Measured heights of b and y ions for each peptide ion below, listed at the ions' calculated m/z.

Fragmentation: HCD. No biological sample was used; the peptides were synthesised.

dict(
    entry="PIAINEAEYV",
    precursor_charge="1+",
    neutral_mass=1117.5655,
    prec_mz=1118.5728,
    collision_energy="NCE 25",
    msms={211.144: (9, "b2"), 281.150: (3, "y2"), 282.181: (49, "b3"), 395.265: (40, "b4"), 410.192: (3, "y3"), 481.229: (3, "y4"), 509.308: (25, "b5"), 610.272: (3, "y5"), 638.351: (60, "b6"), 709.388: (58, "b7"), 724.315: (13, "y6"), 837.399: (7, "y7"), 838.430: (100, "b8"), 908.436: (5, "y8"), 1001.494: (66, "b9"), 1021.520: (1, "y9")}
)

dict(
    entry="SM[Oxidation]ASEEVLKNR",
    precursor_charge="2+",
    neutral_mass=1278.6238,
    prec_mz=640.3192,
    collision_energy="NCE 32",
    msms={175.119: (8, "y1"), 235.075: (51, "b2"), 289.162: (17, "y2"), 306.112: (21, "b3"), 379.730: (2, "y6^2+"), 393.144: (6, "b4"), 417.257: (23, "y3"), 444.251: (3, "y7^2+"), 487.767: (14, "y8^2+"), 522.186: (3, "b5"), 523.285: (30, "y9^2+"), 530.341: (35, "y4"), 596.803: (10, "y10^2+"), 629.409: (30, "y5"), 651.229: (5, "b6"), 750.297: (3, "b7"), 758.452: (37, "y6"), 863.382: (1, "b8"), 887.495: (36, "y7"), 974.527: (68, "y8"), 1045.564: (100, "y9"), 1105.519: (1, "b10")}
)

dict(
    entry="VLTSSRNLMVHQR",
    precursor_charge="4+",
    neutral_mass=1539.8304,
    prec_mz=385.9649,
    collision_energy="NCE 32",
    msms={175.119: (39, "y1"), 213.160: (9, "b2"), 220.622: (28, "y3^2+"), 270.156: (9, "y4^2+"), 303.178: (23, "y2"), 440.236: (79, "y3"), 443.567: (15, "y11^3+"), 527.290: (3, "y8^2+"), 539.305: (63, "y4"), 570.806: (26, "y9^2+"), 614.322: (100, "y10^2+"), 664.846: (87, "y11^2+"), 670.345: (40, "y5"), 897.472: (9, "y7")}
)